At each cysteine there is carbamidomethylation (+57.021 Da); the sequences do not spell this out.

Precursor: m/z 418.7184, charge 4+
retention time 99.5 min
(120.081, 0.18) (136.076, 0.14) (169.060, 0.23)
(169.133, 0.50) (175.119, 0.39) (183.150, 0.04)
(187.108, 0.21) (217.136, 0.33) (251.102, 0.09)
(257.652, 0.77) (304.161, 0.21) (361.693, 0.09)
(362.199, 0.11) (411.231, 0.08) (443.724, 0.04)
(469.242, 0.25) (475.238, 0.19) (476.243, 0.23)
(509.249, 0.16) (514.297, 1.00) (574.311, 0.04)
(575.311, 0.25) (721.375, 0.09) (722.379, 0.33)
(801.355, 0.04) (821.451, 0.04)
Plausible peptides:
1. LMDYAEKHGIPIER	90%
Molecular formula: C74H118N20O22S | Precursor error: -0.3 ppm | Bonds covered: 4 of 13 | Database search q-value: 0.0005
Explained peaks: imm(Y) = 136.076, y1 = 175.119, a2 = 217.136, y4^2 = 257.652, y2 = 304.161, y7^2 = 411.231, y4 = 514.297, y7 = 821.451

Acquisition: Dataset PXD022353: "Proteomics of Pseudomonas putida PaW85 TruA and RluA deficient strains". Sampled organism(s): Pseudomonas putida KT2440. The sample: strain: PaW85 (KT2440 isogenic); material: whole cells; genotype: rluA deletion; medium: M9 glucose + casamino acids; time: mid-log phase. Enzyme used for proteolysis: trypsin. The peptides were measured on LTQ Orbitrap XL.